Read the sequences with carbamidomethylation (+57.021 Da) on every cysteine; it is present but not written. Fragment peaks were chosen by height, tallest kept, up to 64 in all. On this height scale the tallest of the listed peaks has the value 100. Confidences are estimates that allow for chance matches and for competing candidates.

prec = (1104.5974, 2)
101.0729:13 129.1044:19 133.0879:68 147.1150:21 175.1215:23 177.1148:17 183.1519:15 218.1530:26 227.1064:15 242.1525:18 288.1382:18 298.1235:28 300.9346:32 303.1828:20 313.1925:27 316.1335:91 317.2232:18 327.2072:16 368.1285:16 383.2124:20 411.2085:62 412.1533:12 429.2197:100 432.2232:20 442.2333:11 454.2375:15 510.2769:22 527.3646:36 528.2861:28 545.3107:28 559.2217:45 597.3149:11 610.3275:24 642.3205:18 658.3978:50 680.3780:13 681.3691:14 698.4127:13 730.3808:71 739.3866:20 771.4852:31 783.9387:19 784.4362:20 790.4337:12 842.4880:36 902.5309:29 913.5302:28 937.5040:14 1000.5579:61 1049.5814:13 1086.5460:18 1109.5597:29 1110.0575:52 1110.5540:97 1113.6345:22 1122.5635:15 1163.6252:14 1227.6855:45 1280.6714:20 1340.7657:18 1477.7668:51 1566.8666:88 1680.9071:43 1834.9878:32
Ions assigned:
y1-H2O: 129.1044
y1: 147.1150
y2: 218.1530
PE internal: 227.1064
a2: 288.1382
b2-H2O: 298.1235
b2: 316.1335
y3: 317.2232
LVN internal: 327.2072
b3-H2O: 411.2085
b3: 429.2197
NPEL internal: 454.2375
b4-H2O: 510.2769
y5: 527.3646
b4: 528.2861
b6: 739.3866
y16++: 783.9387
y16++ isotope: 784.4362
y9: 842.4880
y10: 913.5302
y11: 1000.5579
y12: 1113.6345
y13: 1227.6855
y14: 1340.7657
y16: 1566.8666
y17: 1680.9071
Likeliest peptide: EWLVNPELNLSAGSGNPIVAK
Conf.: probable
Modifications: none | Elemental formula: C99H158N26O31 | Monoisotopic mass: 2207.1586 Da | Precursor error: +9.8 ppm | Cleavages seen: 15 of 20 | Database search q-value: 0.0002 | Protein's organism: Brochothrix thermosphacta | Measured neutral mass: 2207.180 Da | Order taken from the database: E1-W2, G13-N16, P17-I18

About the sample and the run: The digest was prepared with trypsin. Instrument: Q Exactive HF-X; fragmentation: HCD.